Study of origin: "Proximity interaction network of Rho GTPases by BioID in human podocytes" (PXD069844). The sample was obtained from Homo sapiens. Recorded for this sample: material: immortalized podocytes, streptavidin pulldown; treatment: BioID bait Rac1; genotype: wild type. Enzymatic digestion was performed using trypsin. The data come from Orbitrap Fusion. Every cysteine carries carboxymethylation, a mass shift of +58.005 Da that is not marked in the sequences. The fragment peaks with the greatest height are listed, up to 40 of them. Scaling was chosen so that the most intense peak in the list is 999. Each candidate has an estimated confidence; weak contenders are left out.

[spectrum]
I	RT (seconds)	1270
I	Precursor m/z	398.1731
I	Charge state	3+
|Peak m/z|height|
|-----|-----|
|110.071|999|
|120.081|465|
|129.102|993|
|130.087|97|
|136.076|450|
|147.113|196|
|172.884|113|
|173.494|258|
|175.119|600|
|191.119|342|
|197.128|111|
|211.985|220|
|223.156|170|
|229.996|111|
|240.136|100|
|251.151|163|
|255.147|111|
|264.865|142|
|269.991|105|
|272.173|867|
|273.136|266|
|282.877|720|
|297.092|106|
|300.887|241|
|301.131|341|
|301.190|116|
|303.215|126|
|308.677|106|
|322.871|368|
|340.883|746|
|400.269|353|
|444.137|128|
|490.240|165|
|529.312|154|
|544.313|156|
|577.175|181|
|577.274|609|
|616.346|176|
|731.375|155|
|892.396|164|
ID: HYCDSEKPR
Conf.: 0.99
Modifications: only the fixed ones | Theoretical neutral mass: 1191.4979 Da | Mass error: -0.3 ppm | Share of listed intensity explained: 42% | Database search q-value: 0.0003 | From protein: Testin (TES, Q9UGI8) | Location: 292-300 | Organism: Homo sapiens | Neutral mass: 1191.497 Da
Labelled peaks:
110.071,immonium H
272.173,y2+
175.119,y1+
136.076,immonium Y
400.269,y3+
301.131,b2+
273.136,a2+
577.175,b4+
616.346,y5+
892.396,y7+
731.375,y6+
529.312,y4+
444.137,b3-H2O+
255.147,y2-NH3+
308.677,y5++